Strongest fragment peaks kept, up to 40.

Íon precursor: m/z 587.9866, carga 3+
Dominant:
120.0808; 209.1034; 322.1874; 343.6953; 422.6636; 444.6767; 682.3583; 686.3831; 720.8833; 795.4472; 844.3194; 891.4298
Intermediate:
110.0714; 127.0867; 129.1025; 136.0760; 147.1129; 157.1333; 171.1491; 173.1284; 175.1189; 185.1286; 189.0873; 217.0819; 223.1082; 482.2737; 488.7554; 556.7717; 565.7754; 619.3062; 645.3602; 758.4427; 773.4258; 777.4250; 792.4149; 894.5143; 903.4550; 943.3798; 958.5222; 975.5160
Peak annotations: y1 +R 175.1189, y5 682.3583, y6 +L 795.4472, y7 +V 894.5143, y12 2+ 720.8833, y13 2+ +L 777.4250, b2 +AH 209.1034, b3 +L 322.1874, Imm-H 110.0714, Imm-Y 136.0760
Top candidate: AHLPYTNAVLHEIQR, high, 90%
Mods: none | Theoretical neutral mass: 1760.9322 Da | Error: +3.3 ppm | Intensity explained: 31% | Residues the ladder does not order: A1-H2, P4-A8, H11-Q14

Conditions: The sample comes from Rattus norvegicus. Experimental condition: strain: BXH6 recombinant inbred; material: liver; genotype: wild type. The digest was prepared with trypsin. Precursors were fragmented using HCD; instrument: Orbitrap Exploris 480.